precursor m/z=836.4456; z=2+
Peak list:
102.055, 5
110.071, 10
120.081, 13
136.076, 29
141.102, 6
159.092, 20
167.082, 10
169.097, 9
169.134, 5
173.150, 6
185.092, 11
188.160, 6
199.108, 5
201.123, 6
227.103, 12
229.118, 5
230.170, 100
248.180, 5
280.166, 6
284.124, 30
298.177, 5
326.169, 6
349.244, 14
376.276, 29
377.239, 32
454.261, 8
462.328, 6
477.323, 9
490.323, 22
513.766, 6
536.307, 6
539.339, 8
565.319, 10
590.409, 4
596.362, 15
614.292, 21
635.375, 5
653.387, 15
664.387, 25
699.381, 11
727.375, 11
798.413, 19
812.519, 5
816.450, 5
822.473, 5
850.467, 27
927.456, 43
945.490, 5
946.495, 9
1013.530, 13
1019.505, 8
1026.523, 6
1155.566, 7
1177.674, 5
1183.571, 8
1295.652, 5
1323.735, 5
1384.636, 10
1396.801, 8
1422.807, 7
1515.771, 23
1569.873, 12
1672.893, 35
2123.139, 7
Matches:
  (+229.16)-FLYYEMGYK(+229.16) (very high)
Modifications: a TMT 6/10/11-plex tag on the N-terminus and a TMT 6/10/11-plex tag on K9
Chemical formula: C76[13C]8H120N12[15N]2O19S
Explained intensity: 37%
Bond coverage: 8 of 8
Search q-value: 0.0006
Source protein: Glycerol-3-phosphate dehydrogenase, mitochondrial (GPD2, P43304)
Fragment assignments: y1 at 376.276 | y2 at 539.339 | y3 at 596.362 | y6 at 1019.505 | y8 at 1295.652 | b1 at 377.239 | b2 at 490.323 | b3 at 653.387 | b4 at 816.450 | b5 at 945.490 | b3-H2O at 635.375 | a1 at 349.244 | a2 at 462.328 | imm. E at 102.055 | imm. F at 120.081 | imm. Y at 136.076 | cleaved tag at 230.170

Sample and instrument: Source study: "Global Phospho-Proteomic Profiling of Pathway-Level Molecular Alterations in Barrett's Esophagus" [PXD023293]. organism=Homo sapiens. Proteins were cut into peptides with trypsin. Acquired on Q Exactive HF-X. Where isotope peaks gave a fragment's charge, it was converted to its singly charged m/z.